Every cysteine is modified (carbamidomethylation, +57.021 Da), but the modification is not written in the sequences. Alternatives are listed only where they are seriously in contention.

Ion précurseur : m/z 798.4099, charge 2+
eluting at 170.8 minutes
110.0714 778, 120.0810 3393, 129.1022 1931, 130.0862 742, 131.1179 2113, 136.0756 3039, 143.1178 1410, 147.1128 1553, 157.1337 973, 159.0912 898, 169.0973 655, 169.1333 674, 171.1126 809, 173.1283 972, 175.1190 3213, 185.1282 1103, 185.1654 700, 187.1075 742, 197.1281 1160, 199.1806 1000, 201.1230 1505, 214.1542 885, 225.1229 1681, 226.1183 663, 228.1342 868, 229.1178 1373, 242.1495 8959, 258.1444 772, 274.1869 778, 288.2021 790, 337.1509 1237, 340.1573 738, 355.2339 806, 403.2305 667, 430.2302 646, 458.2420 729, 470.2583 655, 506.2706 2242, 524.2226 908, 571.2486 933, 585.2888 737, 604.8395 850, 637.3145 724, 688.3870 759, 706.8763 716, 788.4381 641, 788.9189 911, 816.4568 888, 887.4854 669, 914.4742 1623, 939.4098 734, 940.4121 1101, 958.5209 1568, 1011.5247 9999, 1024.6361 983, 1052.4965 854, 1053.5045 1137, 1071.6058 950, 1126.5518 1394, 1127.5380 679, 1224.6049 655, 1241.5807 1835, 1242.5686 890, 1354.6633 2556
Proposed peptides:
1) LQIDDPPEWVEVR | 0.99
Modified residues: none; Formula: C72H110N18O23; Monoisotopic mass: 1594.7991 Da; Error: +3.8 ppm; Bond coverage: 8 of 12; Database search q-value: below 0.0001; Order not fixed by the main ion series: L1-Q2, P7-V10
Marked peaks:
1011.5247 y8
242.1495 b2
175.1190 y1
1354.6633 y11
506.2706 y8^2
1241.5807 y10
225.1229 b2-17
914.4742 y7
201.1230 ID-28 internal
1126.5518 y9
229.1178 ID internal
159.0912 Imm-W
214.1542 a2
355.2339 b3
274.1869 y2
585.2888 b5
403.2305 y3
470.2583 b4

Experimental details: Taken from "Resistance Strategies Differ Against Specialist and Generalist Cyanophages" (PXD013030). Sample details: organism: Synechococcus; treatment: cyanophage infection. The enzyme used for digestion was trypsin. Fragmentation was carried out by HCD, with Q Exactive as the instrument.